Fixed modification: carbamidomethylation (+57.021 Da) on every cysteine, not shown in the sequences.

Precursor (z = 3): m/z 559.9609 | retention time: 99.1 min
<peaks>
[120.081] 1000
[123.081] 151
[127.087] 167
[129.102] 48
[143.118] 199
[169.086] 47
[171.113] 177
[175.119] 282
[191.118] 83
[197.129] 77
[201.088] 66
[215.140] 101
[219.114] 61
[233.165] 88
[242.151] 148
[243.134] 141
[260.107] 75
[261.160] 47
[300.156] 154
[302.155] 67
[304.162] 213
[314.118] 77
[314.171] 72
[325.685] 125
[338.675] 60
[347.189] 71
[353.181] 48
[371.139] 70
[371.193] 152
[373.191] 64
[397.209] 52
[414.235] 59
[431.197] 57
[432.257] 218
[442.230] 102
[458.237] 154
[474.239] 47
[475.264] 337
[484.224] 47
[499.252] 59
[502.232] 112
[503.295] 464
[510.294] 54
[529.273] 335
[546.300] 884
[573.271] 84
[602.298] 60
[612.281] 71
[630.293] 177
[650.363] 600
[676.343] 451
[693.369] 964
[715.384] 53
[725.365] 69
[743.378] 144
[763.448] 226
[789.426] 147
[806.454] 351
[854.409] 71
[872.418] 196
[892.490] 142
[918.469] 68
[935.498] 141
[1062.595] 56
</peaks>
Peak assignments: 175.119: y1; 304.162: y2; 475.264: y3; 546.300: y4; 693.369: y5; 347.189: y5^2; 806.454: y6; 935.498: y7; 242.151: b3; 371.193: b4; 442.230: b5; 573.271: b6; 630.293: b7; 743.378: b8; 872.418: b9; 458.237: y3-NH3; 529.273: y4-NH3; 676.343: y5-NH3; 338.675: y5-NH3^2; 789.426: y6-NH3; 918.469: y7-NH3; 353.181: b4-H2O; 612.281: b7-H2O; 725.365: b8-H2O; 854.409: b9-H2O; 414.235: a5; 602.298: a7; 715.384: a8; 143.118: internal GL-CO; 171.113: internal GL; 191.118: internal FA-CO; 201.088: internal EA; 215.140: internal LE-CO; 219.114: internal FA; 233.165: internal LF-CO; 243.134: internal LE; 260.107: internal AMG; 261.160: internal LF; 300.156: internal GLE; 302.155: internal MGL; 314.171: internal LEA; 373.191: internal AMGL; 431.197: internal MGLE; 503.295: internal LFAK(carb); 120.081: immonium F
Sequence: AGLEAMGLELFAK(carb)ER, good
Modified residues: carbamylation on K13
Precursor mass error: +3.1 ppm
Matched intensity: 79%
Bonds covered: 12 of 14
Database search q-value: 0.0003

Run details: The origin of the sample is Methanococcus maripaludis. Cell pellets lysed in urea/thiourea, reduced with DTT, alkylated with iodoacetamide, trypsin digested, ZipTip C18 desalted; nanoLC on Acclaim PepMap C18 with label-free DDA on a Q Exactive HF via NanoMate. Conditions of this sample: strain: JJ (DSM 2067); genome: CP026606; material: cells; medium: McSe medium. For digestion, trypsin was used. These are HCD spectra.